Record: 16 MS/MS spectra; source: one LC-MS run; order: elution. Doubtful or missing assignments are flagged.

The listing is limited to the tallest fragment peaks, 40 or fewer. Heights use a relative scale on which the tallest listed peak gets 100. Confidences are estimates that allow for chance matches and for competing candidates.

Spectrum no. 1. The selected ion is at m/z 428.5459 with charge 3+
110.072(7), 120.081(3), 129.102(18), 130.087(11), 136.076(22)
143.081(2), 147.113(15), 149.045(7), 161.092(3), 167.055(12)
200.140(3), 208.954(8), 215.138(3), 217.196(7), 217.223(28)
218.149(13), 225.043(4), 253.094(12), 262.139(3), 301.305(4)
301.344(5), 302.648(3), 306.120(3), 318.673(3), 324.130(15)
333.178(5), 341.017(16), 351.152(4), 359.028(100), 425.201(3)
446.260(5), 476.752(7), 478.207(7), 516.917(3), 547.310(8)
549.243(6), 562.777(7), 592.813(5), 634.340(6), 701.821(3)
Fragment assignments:
147.113 → y(1) +K
218.149 → y(2) +A
333.178 → y(3) +D
446.260 → y(4) +L
547.310 → y(5) +T
634.340 → y(6) +S
253.094 → b(2) +DH
324.130 → b(3) +A
478.207 → b(5) +PG
549.243 → b(6) +A
129.102 → y(1)-H2O
130.087 → y(1)-NH3
200.140 → y(2)-H2O
306.120 → b(3)-H2O
110.072 → imm. H
Best candidate: DHAPGATSTLDAK
Confidence in the match: confident, 99%
Precursor mass error: +0.4 ppm

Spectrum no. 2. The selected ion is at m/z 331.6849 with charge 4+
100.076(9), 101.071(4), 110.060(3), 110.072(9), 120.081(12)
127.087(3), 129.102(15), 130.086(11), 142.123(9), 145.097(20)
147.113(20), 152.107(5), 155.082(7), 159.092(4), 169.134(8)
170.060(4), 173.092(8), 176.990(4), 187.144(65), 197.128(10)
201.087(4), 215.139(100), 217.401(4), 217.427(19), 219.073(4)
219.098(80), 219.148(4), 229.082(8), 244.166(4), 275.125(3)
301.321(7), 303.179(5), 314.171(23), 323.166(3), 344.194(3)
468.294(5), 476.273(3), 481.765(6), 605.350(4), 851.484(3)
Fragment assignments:
147.113 → y(1) +K
468.294 → y(4) +HAL
605.350 → y(5) +H
303.179 → y(5)++
851.484 → y(7) +FV
173.092 → b(2) +AT
129.102 → y(1)-H2O
130.086 → y(1)-NH3
481.765 → y(8)-NH3++
155.082 → b(2)-H2O
145.097 → a(2)
101.071 → imm. Q
110.072 → imm. H
120.081 → imm. F
Best candidate: ATATQFVHHALK
Confidence in the match: fairly confident, 90%
Precursor mass error: +0.7 ppm

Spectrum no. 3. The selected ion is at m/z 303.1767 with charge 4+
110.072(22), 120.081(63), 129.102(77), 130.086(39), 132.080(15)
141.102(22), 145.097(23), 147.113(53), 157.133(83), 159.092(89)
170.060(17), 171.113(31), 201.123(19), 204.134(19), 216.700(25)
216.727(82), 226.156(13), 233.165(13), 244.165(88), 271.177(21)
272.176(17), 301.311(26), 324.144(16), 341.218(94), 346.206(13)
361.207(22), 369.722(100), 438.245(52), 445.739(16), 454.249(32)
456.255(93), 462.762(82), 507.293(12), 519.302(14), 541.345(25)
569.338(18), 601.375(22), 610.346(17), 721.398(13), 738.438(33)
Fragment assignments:
147.113 → y(1) +K
204.134 → y(2) +G
601.375 → y(5) +RLQ
738.438 → y(6) +H
369.722 → y(6)++
462.762 → y(7)++ +W
519.302 → y(8)++ +L
129.102 → y(1)-H2O
130.086 → y(1)-NH3
361.207 → y(6)-NH3++
454.249 → b(4)-H2O
145.097 → a(2)
110.072 → imm. H
159.092 → imm. W
Best candidate: TALWHRLQGK
Confidence in the match: confident, 99%
Precursor mass error: -0.1 ppm

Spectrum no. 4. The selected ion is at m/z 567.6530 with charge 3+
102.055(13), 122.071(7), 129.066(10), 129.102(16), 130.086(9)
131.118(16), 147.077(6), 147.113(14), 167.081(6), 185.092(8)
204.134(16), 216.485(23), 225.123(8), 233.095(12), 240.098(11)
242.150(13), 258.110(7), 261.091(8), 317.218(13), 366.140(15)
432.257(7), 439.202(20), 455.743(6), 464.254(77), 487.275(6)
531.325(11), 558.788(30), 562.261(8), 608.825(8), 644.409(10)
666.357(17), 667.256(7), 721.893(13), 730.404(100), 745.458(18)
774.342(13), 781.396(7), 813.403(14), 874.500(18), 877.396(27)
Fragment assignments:
147.113 → y(1) +K
730.404 → y(12)++
487.275 → y(12)+++
242.150 → b(2) +LQ
129.102 → y(1)-H2O
130.086 → y(1)-NH3
721.893 → y(12)-NH3++
225.123 → b(2)-NH3
102.055 → imm. E
Best candidate: LQPTVRTYVENRPK
Confidence in the match: tentative, 60%
Other candidates: other - tentative, 40%

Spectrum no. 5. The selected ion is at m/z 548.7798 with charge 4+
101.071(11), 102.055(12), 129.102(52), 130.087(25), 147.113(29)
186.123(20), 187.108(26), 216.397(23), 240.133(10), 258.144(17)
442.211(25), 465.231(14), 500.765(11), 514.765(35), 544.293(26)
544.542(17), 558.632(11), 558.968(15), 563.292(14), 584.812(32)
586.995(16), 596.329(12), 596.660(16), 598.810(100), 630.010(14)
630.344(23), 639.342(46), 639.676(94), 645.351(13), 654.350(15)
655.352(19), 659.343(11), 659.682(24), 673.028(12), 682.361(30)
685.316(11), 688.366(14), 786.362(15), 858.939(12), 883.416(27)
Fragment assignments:
147.113 → y(1) +K
685.316 → y(6)
786.362 → y(7) +T
883.416 → y(8) +P
442.211 → y(8)++
465.231 → b(8)++
514.765 → b(9)++ +V
563.292 → b(10)++ +P
598.810 → b(11)++ +A
655.352 → b(12)++ +I
129.102 → y(1)-H2O
130.087 → y(1)-NH3
659.343 → y(13)-NH3++
101.071 → a(1)
Best candidate: QRRSSDQAVPAIPTSNSYSK
Confidence in the match: fairly confident, 90%
Precursor mass error: -3.7 ppm

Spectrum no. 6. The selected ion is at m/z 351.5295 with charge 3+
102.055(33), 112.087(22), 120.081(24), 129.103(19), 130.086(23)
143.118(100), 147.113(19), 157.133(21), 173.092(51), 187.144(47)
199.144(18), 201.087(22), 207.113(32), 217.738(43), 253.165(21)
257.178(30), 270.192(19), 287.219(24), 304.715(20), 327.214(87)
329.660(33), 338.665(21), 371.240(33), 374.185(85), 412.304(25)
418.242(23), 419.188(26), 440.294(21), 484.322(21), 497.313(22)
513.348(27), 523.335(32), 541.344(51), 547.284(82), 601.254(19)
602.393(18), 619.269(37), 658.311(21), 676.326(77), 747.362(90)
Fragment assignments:
147.113 → y(1) +K
602.393 → y(5)
129.103 → y(1)-H2O
130.086 → y(1)-NH3
207.113 → a(2)
112.087 → imm. R-NH3
120.081 → imm. F
Best candidate: SFDTSLVRK
Confidence in the match: fairly confident, 90%
Precursor mass error: +0.4 ppm

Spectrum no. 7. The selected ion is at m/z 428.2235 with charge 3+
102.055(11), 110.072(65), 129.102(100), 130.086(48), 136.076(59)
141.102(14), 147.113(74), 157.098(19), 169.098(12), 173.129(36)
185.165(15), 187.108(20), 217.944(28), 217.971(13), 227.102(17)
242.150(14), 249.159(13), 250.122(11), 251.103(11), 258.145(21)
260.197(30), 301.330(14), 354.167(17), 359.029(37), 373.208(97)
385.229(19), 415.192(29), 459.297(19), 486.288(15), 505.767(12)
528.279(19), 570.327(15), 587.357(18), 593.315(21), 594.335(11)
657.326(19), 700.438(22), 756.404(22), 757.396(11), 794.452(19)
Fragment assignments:
147.113 → y(1) +K
260.197 → y(2) +I
129.102 → y(1)-H2O
130.086 → y(1)-NH3
110.072 → imm. H
Best candidate: VCGHQGNVLDIK
Confidence in the match: tentative, 60%
Other candidates: other - tentative, 40%

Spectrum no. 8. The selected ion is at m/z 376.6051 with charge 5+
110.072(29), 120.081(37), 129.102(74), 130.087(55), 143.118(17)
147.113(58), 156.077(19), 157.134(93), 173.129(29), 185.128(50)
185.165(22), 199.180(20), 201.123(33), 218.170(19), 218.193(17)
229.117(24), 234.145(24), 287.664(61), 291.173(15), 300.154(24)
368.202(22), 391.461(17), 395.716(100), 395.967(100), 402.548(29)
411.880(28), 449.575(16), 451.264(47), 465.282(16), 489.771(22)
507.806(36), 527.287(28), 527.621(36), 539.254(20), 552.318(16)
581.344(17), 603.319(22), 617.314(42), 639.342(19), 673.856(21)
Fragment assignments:
147.113 → y(1) +K
234.145 → y(2) +S
489.771 → y(8)++
527.287 → y(13)+++
603.319 → y(15)+++ +LD
185.128 → b(2) +AL
300.154 → b(3) +D
129.102 → y(1)-H2O
130.087 → y(1)-NH3
157.134 → a(2)
368.202 → int PRN
110.072 → imm. H
120.081 → imm. F
527.621 → y(13)+++ 13C
Best candidate: ALDPRNPHNDRFVLSK
Confidence in the match: fairly confident, 90%
Precursor mass error: +1.6 ppm

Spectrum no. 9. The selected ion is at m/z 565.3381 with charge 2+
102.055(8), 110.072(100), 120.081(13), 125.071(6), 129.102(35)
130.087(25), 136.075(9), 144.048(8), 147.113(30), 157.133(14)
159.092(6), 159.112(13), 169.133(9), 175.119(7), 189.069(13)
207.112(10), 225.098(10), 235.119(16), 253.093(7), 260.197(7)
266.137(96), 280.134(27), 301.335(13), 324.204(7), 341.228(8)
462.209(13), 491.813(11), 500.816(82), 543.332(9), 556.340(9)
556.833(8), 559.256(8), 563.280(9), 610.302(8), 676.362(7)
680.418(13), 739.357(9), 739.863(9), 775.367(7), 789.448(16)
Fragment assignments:
563.280 → y(5)
676.362 → y(6) +L
789.448 → y(7) +L
341.228 → b(3) +ALR
491.813 → b(9)++
324.204 → b(3)-NH3
157.133 → a(2)
556.340 → prec-H2O++
556.833 → prec-NH3++
102.055 → imm. E
Best candidate: ALRLLTTGRE
Confidence in the match: fairly confident, 90%
Precursor mass error: +0.1 ppm

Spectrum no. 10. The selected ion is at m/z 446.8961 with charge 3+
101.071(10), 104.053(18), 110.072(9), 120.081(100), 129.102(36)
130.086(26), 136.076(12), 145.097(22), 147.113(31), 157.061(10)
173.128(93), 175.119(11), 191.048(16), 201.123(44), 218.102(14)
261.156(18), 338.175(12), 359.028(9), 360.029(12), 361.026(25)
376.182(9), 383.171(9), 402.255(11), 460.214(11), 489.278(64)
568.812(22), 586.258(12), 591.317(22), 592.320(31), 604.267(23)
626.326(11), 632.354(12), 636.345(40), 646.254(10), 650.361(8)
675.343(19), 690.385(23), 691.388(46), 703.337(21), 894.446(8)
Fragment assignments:
175.119 → y(1) +R
489.278 → y(4) +SNL
636.345 → y(5) +F
568.812 → y(10)++
626.326 → y(11)++ +D
604.267 → b(6)
703.337 → b(7) +V
586.258 → b(6)-H2O
460.214 → b(9)-H2O++
675.343 → a(7)
120.081 → imm. F
Best candidate: SDSRASVFSNLR
Confidence in the match: confident, 99%
Precursor mass error: -1.7 ppm

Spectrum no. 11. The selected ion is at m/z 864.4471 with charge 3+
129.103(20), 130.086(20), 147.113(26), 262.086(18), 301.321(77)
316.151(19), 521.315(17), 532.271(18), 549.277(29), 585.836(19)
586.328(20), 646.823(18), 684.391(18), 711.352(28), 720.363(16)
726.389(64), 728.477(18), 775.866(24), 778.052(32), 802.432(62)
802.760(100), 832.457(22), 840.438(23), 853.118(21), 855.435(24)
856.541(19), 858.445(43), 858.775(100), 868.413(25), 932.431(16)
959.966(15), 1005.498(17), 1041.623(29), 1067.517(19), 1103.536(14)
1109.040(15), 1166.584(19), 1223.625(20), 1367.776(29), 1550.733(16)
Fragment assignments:
147.113 → y(1) +K
728.477 → y(6)
856.541 → y(7) +Q
1041.623 → y(9) +GQ
521.315 → y(9)++
585.836 → y(10)++ +E
802.432 → y(20)+++
532.271 → b(9)++
646.823 → b(11)++ +TQ
711.352 → b(12)++ +E
1550.733 → b(13) +E
775.866 → b(13)++
868.413 → b(15)++ +GQ
932.431 → b(16)++ +Q
1166.584 → b(20)++
129.103 → y(1)-H2O
130.086 → y(1)-NH3
858.445 → prec-H2O+++
858.775 → prec-NH3+++
802.760 → y(20)+++ 13C
Best candidate: ADLDHQRQVTQEEGQQLARQLK
Confidence in the match: fairly confident, 90%
Precursor mass error: -0.7 ppm

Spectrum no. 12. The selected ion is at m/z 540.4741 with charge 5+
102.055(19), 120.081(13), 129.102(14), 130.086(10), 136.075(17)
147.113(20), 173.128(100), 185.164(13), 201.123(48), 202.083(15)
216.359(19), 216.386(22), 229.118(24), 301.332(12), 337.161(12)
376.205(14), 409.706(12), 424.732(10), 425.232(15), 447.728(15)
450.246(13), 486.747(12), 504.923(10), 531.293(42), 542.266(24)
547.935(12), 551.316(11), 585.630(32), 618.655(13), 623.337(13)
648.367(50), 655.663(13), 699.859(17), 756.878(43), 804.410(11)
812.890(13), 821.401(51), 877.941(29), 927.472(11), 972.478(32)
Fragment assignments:
147.113 → y(1) +K
551.316 → y(9)++
699.859 → y(12)++ +CGH
756.878 → y(13)++ +N
504.923 → y(13)+++
821.401 → y(14)++ +E
547.935 → y(14)+++
877.941 → y(15)++ +L
585.630 → y(15)+++
927.472 → y(16)++ +V
618.655 → y(16)+++
804.410 → y(21)+++
201.123 → b(2) +SI
129.102 → y(1)-H2O
130.086 → y(1)-NH3
812.890 → y(14)-NH3++
173.128 → a(2)
202.083 → int SN
229.118 → int VE
102.055 → imm. E
Best candidate: SISNSQVEVLENCGHSVVMERPRK
Confidence in the match: fairly confident, 90%
Precursor mass error: +0.5 ppm

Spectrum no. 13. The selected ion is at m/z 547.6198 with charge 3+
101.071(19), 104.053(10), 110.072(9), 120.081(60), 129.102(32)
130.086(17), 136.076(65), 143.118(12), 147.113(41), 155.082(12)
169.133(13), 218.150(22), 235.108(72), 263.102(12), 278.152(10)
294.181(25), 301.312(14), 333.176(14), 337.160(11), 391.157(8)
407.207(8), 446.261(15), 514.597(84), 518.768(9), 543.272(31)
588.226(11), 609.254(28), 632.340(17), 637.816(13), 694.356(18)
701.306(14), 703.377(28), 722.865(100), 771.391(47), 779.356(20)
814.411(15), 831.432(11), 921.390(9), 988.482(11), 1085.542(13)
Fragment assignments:
147.113 → y(1) +K
294.181 → y(2) +F
637.816 → y(10)++
694.356 → y(11)++ +I
722.865 → y(12)++ +G
771.391 → y(13)++ +P
514.597 → y(13)+++
129.102 → y(1)-H2O
130.086 → y(1)-NH3
169.133 → a(2)
155.082 → int PG
104.053 → imm. M
120.081 → imm. F
136.076 → imm. Y
Best candidate: VPGITRDSIMNYFK
Confidence in the match: fairly confident, 90%
Precursor mass error: -1.0 ppm
Probable second peptide in the scan: DFQAWLDAK [z=2] - y(2) 218.150, b(2) 263.102, y(3) 333.176, y(4) 446.261, y(5) 632.340, y(6) 703.377, y(7) 831.432

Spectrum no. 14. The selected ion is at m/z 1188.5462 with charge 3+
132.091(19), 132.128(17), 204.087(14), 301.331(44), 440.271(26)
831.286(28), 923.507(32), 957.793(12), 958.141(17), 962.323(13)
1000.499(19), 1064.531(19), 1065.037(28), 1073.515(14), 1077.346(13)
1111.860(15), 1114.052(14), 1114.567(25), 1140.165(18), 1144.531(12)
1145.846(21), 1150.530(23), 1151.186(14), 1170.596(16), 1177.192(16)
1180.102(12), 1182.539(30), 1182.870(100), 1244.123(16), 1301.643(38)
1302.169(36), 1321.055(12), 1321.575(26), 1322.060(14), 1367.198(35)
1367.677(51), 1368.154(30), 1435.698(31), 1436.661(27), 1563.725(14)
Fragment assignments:
440.271 → y(3) +RHK
923.507 → y(8)
1064.531 → y(19)++
1114.052 → y(20)++ +V
1170.596 → y(21)++ +I
1244.123 → y(22)++ +F
1301.643 → y(23)++ +D
1435.698 → y(25)++ +HM
1073.515 → y(28)+++ +SNF
1111.860 → y(29)+++ +D
831.286 → b(7)
962.323 → b(8) +M
1077.346 → b(9) +D
1321.055 → b(23)++
1182.539 → prec-H2O+++
1182.870 → prec-NH3+++
1065.037 → y(19)++ 13C
Best candidate: DDDSNFHMDFIVAASNLRAENYDISPADRHK
Confidence in the match: fairly confident, 90%
Precursor mass error: -0.1 ppm

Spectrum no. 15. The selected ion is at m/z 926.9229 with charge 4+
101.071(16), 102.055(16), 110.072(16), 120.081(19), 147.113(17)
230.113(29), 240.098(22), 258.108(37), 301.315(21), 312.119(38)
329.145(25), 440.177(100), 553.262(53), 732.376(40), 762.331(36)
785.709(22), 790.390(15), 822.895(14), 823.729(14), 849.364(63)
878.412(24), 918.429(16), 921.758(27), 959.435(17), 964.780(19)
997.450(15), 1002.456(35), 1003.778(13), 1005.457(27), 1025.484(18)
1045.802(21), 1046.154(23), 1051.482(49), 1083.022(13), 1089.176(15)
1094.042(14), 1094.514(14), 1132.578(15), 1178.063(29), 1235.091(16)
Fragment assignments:
147.113 → y(1) +K
732.376 → y(12)++
1025.484 → y(17)++
1178.063 → y(20)++ +PAH
785.709 → y(20)+++
1235.091 → y(21)++ +N
823.729 → y(21)+++
921.758 → y(23)+++ +MY
1002.456 → y(25)+++ +NQ
1051.482 → y(26)+++ +F
1089.176 → y(27)+++ +L
312.119 → b(3) +[-17.0265]-QAE
440.177 → b(4) +Q
553.262 → b(5) +L
997.450 → b(17)-H2O++
230.113 → int EQ-CO
240.098 → int EQ-H2O
258.108 → int EQ
329.145 → int AEQ
101.071 → imm. Q
102.055 → imm. E
110.072 → imm. H
120.081 → imm. F
Best candidate: [-17.0265]-QAEQLFNQMYNPAHNIEDDSRMNPEFADRLK
Confidence in the match: fairly confident, 90%
Precursor mass error: -4.3 ppm

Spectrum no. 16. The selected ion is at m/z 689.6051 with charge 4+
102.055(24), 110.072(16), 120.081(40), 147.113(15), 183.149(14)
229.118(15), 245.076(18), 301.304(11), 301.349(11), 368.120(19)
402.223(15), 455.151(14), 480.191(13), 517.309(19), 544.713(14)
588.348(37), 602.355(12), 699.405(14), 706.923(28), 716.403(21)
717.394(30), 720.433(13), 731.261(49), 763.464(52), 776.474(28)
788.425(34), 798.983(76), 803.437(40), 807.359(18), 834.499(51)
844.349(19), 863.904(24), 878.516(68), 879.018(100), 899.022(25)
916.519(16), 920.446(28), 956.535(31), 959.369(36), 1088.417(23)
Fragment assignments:
147.113 → y(1) +K
517.309 → y(4) +VRD
588.348 → y(5) +A
716.403 → y(6) +Q
803.437 → y(7) +S
402.223 → y(7)++
916.519 → y(8) +L
706.923 → y(12)++
763.464 → y(13)++ +L
798.983 → y(14)++ +A
834.499 → y(15)++ +A
899.022 → y(16)++ +E
956.535 → y(17)++ +D
368.120 → b(3) +DDH
455.151 → b(4) +S
731.261 → b(6) +FE
844.349 → b(7) +L
959.369 → b(8) +D
480.191 → b(8)++
1088.417 → b(9) +E
544.713 → b(9)++
807.359 → b(14)++
863.904 → b(15)++ +I
920.446 → b(16)++ +L
229.118 → int LD
245.076 → int DE
102.055 → imm. E
110.072 → imm. H
120.081 → imm. F
Best candidate: DDHSFELDEAALNRILLSQAVRDK
Confidence in the match: confident, 99%
Precursor mass error: -0.9 ppm

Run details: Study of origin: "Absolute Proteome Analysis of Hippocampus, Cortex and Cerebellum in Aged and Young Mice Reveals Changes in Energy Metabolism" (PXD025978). Taxon: Mus musculus. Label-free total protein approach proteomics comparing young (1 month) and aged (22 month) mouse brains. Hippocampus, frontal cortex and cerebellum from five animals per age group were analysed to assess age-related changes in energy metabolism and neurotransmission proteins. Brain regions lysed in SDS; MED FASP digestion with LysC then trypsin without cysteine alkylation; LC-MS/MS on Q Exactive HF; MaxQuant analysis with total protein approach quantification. Recorded for this sample: strain: C57BL/10J; extract: SDS lysate, MED FASP LysC and trypsin digest. Proteolysis: trypsin. Fragment spectra were generated by HCD and measured on Q Exactive HF.